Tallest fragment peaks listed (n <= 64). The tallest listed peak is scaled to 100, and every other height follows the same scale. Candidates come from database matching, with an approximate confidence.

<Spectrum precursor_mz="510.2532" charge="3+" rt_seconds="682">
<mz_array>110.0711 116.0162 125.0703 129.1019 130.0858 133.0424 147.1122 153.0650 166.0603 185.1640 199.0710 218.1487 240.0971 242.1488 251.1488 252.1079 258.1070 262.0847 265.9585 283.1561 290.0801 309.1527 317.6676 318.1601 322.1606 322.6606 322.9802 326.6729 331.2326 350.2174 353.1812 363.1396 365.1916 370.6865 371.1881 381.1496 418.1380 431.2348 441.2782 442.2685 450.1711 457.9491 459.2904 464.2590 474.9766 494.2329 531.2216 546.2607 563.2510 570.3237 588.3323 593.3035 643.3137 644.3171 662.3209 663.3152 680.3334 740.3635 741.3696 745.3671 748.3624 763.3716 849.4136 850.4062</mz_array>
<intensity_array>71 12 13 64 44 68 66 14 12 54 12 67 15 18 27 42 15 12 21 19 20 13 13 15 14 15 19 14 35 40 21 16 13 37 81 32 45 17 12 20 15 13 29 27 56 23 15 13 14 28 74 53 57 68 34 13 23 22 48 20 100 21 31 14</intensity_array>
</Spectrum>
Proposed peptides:
1. VIHNESTC[+57.0215]EQLAK (confidence 0.99)
Calculated monoisotopic mass: 1527.7351 Da
Intensity explained: 69%
Bond coverage: 10 of 12
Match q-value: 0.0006
Observed mass: 1527.738 Da
Annotation:
- 110.0711: imm. H
- 129.1019: y1-H2O
- 130.0858: y1-NH3
- 133.0424: imm. C(cam)
- 147.1122: y1
- 185.1640: a2
- 218.1487: y2
- 240.0971: int(EQ-H2O)
- 242.1488: int(QL)
- 251.1488: int(IH)
- 252.1079: int(HN)
- 258.1070: int(EQ)
- 262.0847: int(TC[+57.0215])
- 290.0801: int(C[+57.0215]E)
- 331.2326: y3
- 350.2174: b3
- 353.1812: int(EQL-H2O)
- 363.1396: int(HNE-H2O)
- 365.1916: int(IHN)
- 371.1881: int(EQL)
- 381.1496: int(HNE)
- 418.1380: int(C[+57.0215]EQ)
- 441.2782: y4-H2O
- 442.2685: y4-NH3
- 459.2904: y4
- 464.2590: b4
- 494.2329: int(IHNE)
- 531.2216: int(C[+57.0215]EQL)
- 570.3237: y5-H2O
- 588.3323: y5
- 593.3035: b5
- 662.3209: b6-H2O
- 680.3334: b6
- 748.3624: y6
- 763.3716: b7-H2O
- 849.4136: y7

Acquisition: Sample from Homo sapiens. The proteins were cleaved with trypsin. Note that the data were acquired on Q Exactive with HCD fragmentation.